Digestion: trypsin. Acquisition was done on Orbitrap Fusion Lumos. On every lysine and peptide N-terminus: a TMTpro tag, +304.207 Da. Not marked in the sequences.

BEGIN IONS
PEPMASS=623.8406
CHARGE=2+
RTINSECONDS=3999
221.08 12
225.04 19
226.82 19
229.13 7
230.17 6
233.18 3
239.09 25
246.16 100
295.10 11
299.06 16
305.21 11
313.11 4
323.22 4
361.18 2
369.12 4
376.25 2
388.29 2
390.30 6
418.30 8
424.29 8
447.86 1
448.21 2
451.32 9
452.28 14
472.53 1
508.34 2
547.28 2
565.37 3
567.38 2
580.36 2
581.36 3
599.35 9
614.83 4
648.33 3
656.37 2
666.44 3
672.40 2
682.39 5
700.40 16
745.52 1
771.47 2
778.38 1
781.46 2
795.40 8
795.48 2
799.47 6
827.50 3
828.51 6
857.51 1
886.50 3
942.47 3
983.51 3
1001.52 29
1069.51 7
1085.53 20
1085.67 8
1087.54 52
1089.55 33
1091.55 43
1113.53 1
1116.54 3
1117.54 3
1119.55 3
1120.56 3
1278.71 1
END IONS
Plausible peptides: {"FFTVSDAR": "secure"}
PTMs: only the fixed ones
Chemical formula: C51[13C]7H88N12[15N]2O16
Precursor mass error: -0.9 ppm
Matched intensity: 40%
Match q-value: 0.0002
Measured neutral mass: 1245.667 Da
Residues the ladder does not order: A7-R8
Fragment matches: 229.13 (y2-NH3), 246.16 (y2), 305.21 (cleaved tag), 361.18 (y3), 424.29 (a1), 448.21 (y4), 452.28 (b1), 547.28 (y5), 599.35 (b2), 614.83 (precursor-H2O²⁺), 648.33 (y6), 672.40 (a3), 682.39 (b3-H2O), 700.40 (b3), 771.47 (a4), 778.38 (y7-NH3), 781.46 (b4-H2O), 795.40 (y7), 799.47 (b4), 886.50 (b5), 983.51 (b6-H2O), 1001.52 (b6)